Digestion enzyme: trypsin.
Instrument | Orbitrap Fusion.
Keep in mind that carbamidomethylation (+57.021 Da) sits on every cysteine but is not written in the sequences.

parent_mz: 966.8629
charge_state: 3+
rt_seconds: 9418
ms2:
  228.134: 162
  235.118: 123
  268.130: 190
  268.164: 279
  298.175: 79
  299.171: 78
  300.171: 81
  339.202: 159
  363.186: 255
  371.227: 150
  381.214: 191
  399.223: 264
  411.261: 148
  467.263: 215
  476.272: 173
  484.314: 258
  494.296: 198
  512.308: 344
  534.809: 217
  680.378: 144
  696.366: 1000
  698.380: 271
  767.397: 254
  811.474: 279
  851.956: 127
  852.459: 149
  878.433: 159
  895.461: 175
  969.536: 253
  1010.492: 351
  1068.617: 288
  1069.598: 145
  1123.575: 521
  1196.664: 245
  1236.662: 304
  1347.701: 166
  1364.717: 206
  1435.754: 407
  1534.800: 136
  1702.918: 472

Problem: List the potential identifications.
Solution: TPSLIWISAVQPAVAQIIDQAPHVTDK
Match confidence: 0.99

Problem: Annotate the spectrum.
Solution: 363.186: y3, 696.366: y6, 767.397: y7, 895.461: y8, 1010.492: y9, 1123.575: y10, 1236.662: y11, 1364.717: y12, 1435.754: y13, 1534.800: y14, 1702.918: y16, 851.956: y16^2+, 399.223: b4, 512.308: b5, 698.380: b6, 811.474: b7, 969.536: b9, 1068.617: b10, 1196.664: b11, 878.433: y8-NH3, 1347.701: y12-NH3, 268.130: b3-H2O, 381.214: b4-H2O, 494.296: b5-H2O, 680.378: b6-H2O, 371.227: a4, 484.314: a5, 228.134: VQ internal, 235.118: PH internal, 268.164: PAV internal, 298.175: PSL internal, 299.171: AVQ internal, 300.171: IW internal, 339.202: PAVA internal, 411.261: PSLI internal, 467.263: PAVAQ internal, 852.459: y16^2+ isotope

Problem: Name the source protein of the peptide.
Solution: Uncharacterized protein (CHLRE_17g709700v5, A0A2K3CPH0), residues 322 to 348.

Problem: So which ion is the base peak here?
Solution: The annotation at m/z 696.366 is y6, which stands for the last 6 residues (PHVTDK), charge 1+.

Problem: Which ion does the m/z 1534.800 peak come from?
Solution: Ion y14 is the peak at m/z 1534.800: the last 14 residues (VAQIIDQAPHVTDK), charge 1+.